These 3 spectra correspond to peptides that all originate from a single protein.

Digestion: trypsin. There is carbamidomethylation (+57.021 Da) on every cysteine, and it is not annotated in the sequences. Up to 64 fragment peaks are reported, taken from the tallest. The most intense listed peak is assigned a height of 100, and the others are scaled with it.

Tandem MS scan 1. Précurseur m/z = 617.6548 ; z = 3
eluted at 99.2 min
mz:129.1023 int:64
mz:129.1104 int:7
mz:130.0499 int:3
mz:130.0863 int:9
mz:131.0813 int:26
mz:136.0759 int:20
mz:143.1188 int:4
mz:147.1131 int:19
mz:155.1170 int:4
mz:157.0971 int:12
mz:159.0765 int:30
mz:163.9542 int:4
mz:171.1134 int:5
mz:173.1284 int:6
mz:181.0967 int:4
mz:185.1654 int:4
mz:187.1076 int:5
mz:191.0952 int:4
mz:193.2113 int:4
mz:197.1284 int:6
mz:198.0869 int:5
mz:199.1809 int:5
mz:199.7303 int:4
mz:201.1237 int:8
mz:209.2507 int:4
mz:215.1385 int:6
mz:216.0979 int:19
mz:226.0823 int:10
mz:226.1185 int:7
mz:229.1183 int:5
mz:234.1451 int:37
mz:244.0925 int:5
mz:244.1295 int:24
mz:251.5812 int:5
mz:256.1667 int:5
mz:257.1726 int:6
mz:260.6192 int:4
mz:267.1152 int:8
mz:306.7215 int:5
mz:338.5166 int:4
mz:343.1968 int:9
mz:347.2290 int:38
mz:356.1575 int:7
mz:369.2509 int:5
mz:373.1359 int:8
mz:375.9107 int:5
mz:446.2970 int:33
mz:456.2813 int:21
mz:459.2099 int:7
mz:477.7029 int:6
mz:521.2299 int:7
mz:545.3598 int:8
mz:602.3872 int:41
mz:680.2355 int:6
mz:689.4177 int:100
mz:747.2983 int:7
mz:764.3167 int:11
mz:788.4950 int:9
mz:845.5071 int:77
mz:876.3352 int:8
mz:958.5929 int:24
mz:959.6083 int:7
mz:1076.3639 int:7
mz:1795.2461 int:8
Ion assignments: 129.1023 -> y1-H2O, 130.0863 -> y1-NH3, 131.0813 -> a2, 143.1188 -> int IG-CO, 147.1131 -> y1, 157.0971 -> int GV, 159.0765 -> b2, 171.1134 -> int IG, 173.1284 -> int LS-CO, 187.1076 -> int VS, 198.0869 -> int NT-H2O, 201.1237 -> int LS, 215.1385 -> y4-NH3++, 216.0979 -> int NT, 226.0823 -> int NE-H2O, 226.1185 -> int GVS-H2O, 234.1451 -> y2, 244.0925 -> int NE, 244.1295 -> int GVS, 256.1667 -> int GVV, 343.1968 -> int VSGV, 347.2290 -> y3, 356.1575 -> b4-H2O, 369.2509 -> int GVVL, 373.1359 -> int NEE, 446.2970 -> y4, 521.2299 -> b5, 545.3598 -> y5, 602.3872 -> y6, 689.4177 -> y7, 747.2983 -> b7-NH3, 764.3167 -> b7, 788.4950 -> y8, 845.5071 -> y9, 876.3352 -> b8-NH3, 958.5929 -> y10
Peptide candidates:
#1 SANTFNEEIGVSGVVLSK (99%)

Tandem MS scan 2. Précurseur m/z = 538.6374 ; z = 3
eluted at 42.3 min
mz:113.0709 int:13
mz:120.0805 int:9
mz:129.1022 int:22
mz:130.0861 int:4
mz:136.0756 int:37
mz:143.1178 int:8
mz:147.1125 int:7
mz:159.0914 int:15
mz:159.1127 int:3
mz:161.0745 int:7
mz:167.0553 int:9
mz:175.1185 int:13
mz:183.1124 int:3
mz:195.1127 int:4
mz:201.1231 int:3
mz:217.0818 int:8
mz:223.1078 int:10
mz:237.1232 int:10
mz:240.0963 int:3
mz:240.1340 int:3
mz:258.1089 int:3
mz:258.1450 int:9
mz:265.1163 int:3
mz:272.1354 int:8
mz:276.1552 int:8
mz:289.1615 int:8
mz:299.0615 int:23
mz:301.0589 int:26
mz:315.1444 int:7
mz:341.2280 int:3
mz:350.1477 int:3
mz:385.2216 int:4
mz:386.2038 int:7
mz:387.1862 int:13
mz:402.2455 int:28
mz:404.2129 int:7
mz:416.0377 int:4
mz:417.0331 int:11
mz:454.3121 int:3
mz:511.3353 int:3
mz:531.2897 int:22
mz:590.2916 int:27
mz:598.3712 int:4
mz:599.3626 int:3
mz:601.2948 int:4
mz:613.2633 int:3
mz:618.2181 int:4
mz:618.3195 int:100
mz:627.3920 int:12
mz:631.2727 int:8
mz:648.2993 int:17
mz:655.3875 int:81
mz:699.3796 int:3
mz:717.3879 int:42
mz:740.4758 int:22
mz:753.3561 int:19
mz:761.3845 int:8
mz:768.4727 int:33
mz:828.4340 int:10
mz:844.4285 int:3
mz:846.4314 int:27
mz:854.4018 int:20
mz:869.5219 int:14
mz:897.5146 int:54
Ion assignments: 175.1185 -> y1, 217.0818 -> int SE, 240.1340 -> int LGS-H2O, 258.1450 -> int LGS, 272.1354 -> y2-NH3, 289.1615 -> y2, 341.2280 -> b3, 385.2216 -> y3-NH3, 387.1862 -> int SGLE, 402.2455 -> y3, 454.3121 -> b4, 511.3353 -> b5, 531.2897 -> y4, 598.3712 -> b6, 601.2948 -> y5-NH3, 618.3195 -> y5, 627.3920 -> a7, 655.3875 -> b7, 699.3796 -> y6-H2O, 717.3879 -> y6, 740.4758 -> a8, 768.4727 -> b8, 846.4314 -> y7, 869.5219 -> a9, 897.5146 -> b9
Peptide candidates:
#1 RIALGSGLEVSEINR (99%)

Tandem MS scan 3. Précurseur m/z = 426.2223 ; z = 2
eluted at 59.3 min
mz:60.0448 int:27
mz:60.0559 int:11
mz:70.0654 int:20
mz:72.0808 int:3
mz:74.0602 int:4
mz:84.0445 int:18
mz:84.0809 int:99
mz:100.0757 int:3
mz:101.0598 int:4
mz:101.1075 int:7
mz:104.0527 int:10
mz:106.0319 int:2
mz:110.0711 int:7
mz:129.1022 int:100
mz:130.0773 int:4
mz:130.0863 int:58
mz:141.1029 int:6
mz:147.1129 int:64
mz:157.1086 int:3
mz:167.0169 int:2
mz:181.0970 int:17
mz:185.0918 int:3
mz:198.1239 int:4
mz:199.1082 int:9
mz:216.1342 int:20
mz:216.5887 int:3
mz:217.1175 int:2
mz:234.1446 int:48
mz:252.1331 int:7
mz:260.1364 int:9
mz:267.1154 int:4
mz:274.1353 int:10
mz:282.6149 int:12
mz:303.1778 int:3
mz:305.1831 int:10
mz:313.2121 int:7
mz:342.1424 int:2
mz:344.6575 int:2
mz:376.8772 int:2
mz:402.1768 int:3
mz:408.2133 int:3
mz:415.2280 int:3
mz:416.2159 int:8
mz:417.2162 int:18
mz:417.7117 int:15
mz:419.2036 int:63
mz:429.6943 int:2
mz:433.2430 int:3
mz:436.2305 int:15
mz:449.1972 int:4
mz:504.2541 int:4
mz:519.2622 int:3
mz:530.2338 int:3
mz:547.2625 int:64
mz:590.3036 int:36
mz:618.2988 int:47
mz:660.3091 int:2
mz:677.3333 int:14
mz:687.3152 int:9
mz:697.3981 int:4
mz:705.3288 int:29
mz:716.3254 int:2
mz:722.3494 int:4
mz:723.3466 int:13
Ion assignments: 60.0448 -> immonium S, 84.0445 -> immonium Q-NH3, 84.0809 -> immonium K-NH3, 101.1075 -> immonium K, 129.1022 -> y1-H2O, 130.0863 -> y1-NH3, 147.1129 -> y1, 216.1342 -> y2-H2O, 217.1175 -> y2-NH3, 234.1446 -> y2, 274.1353 -> b4++, 305.1831 -> y3, 344.6575 -> b6-NH3++, 402.1768 -> b3-NH3, 415.2280 -> y4-H2O, 416.2159 -> y4-NH3, 417.2162 -> parent-H2O++, 417.7117 -> parent-NH3++, 419.2036 -> b3, 433.2430 -> y4, 530.2338 -> b4-NH3, 547.2625 -> b4, 590.3036 -> a5, 618.2988 -> b5, 677.3333 -> a6, 687.3152 -> b6-H2O, 705.3288 -> b6
Peptide candidates:
#1 RFDQASK (95%)

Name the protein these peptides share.
Signal recognition particle protein (ffh, P56005, Helicobacter pylori).

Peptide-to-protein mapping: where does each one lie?
SANTFNEEIGVSGVVLSK (224-241), RIALGSGLEVSEINR (394-408), RFDQASK (412-418).

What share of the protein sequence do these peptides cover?
Together they cover 40 out of 448 residues (9%).